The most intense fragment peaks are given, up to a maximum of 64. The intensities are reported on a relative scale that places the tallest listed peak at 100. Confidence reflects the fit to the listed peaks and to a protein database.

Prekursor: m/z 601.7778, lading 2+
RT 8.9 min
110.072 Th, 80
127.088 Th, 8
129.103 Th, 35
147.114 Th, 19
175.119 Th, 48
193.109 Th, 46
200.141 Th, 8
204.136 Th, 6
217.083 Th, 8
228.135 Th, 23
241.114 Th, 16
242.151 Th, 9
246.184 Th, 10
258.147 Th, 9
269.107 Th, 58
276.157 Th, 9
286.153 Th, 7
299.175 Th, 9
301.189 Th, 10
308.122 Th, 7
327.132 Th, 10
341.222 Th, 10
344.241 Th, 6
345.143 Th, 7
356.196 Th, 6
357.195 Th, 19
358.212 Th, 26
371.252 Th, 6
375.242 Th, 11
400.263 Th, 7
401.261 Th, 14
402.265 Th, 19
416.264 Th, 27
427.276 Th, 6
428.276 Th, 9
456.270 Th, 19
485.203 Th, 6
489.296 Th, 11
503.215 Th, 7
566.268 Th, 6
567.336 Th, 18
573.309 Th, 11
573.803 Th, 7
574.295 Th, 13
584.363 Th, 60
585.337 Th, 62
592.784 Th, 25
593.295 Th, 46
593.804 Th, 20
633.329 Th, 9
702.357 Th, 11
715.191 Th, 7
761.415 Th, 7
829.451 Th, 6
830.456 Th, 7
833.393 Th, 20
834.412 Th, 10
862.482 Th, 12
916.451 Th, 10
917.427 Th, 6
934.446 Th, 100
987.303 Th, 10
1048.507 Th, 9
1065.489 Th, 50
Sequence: HMTMEQAQAR
Match probability: 99%
Modifications: none | Explained intensity: 34% | Backbone bonds with an ion: 6 of 9 | Protein: Cation efflux family protein (DVU_0164, Q72FP9) | Observed mass: 1201.541 Da | Stretches of unproven order: Q6-A9
Peak identities:
110.072 Th, 80 = Imm-H
127.088 Th, 8 = ?
129.103 Th, 35 = ?
147.114 Th, 19 = ?
175.119 Th, 48 = y1
193.109 Th, 46 = ?
200.141 Th, 8 = ?
204.136 Th, 6 = ?
217.083 Th, 8 = ?
228.135 Th, 23 = ?
241.114 Th, 16 = a2
242.151 Th, 9 = ?
246.184 Th, 10 = ?
258.147 Th, 9 = ?
269.107 Th, 58 = b2
276.157 Th, 9 = ?
286.153 Th, 7 = ?
299.175 Th, 9 = ?
301.189 Th, 10 = ?
308.122 Th, 7 = ?
327.132 Th, 10 = ?
341.222 Th, 10 = ?
344.241 Th, 6 = ?
345.143 Th, 7 = ?
356.196 Th, 6 = ?
357.195 Th, 19 = ?
358.212 Th, 26 = ?
371.252 Th, 6 = ?
375.242 Th, 11 = ?
400.263 Th, 7 = ?
401.261 Th, 14 = ?
402.265 Th, 19 = ?
416.264 Th, 27 = ?
427.276 Th, 6 = ?
428.276 Th, 9 = ?
456.270 Th, 19 = ?
485.203 Th, 6 = ?
489.296 Th, 11 = ?
503.215 Th, 7 = ?
566.268 Th, 6 = ?
567.336 Th, 18 = ?
573.309 Th, 11 = y5
573.803 Th, 7 = ?
574.295 Th, 13 = ?
584.363 Th, 60 = ?
585.337 Th, 62 = ?
592.784 Th, 25 = ?
593.295 Th, 46 = ?
593.804 Th, 20 = ?
633.329 Th, 9 = ?
702.357 Th, 11 = y6
715.191 Th, 7 = ?
761.415 Th, 7 = ?
829.451 Th, 6 = ?
830.456 Th, 7 = ?
833.393 Th, 20 = y7
834.412 Th, 10 = ?
862.482 Th, 12 = ?
916.451 Th, 10 = ?
917.427 Th, 6 = y8-NH3
934.446 Th, 100 = y8
987.303 Th, 10 = ?
1048.507 Th, 9 = ?
1065.489 Th, 50 = y9

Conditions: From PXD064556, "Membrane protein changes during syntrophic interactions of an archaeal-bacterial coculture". Organisms in this study: Nitratidesulfovibrio vulgaris str. Hildenborough and Methanococcus maripaludis S2. The sample: material: whole cells; medium: CCMA medium, anaerobic, 37 °C; time: stationary phase. Proteins were subjected to digestion with trypsin. Fragmentation was carried out by HCD, with Orbitrap Exploris 480 as the instrument.